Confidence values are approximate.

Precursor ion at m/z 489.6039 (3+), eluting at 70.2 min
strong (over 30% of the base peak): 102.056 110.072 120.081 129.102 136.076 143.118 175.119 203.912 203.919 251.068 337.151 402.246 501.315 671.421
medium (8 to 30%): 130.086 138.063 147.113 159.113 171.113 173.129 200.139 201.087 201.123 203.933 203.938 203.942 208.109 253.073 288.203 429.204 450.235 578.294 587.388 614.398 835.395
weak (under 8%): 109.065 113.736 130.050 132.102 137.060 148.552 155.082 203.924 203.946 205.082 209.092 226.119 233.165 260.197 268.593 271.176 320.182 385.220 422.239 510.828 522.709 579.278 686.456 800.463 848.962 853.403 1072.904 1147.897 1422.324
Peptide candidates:
- QPQLEAEGLVNLR	99%
Mass error: +0.7 ppm
Bonds covered: 8 of 12
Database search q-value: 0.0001
Observed mass: 1465.790 Da
Residues whose order the peaks leave open: Q1-P2, Q3-A6
Assigned peaks:
immonium E: 102.056
y1: 175.119
b2-H2O: 208.109
b2-NH3: 209.092
b2: 226.119
y2-NH3: 271.176
y2: 288.203
b3-NH3: 337.151
y3-NH3: 385.220
y3: 402.246
b4-NH3: 450.235
y4: 501.315
b5-H2O: 578.294
b5-NH3: 579.278
y5: 614.398
y6: 671.421
y7: 800.463
b8-H2O: 835.395
b8: 853.403

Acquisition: Proteolysis was carried out with trypsin. Mass spectrometer: Q Exactive.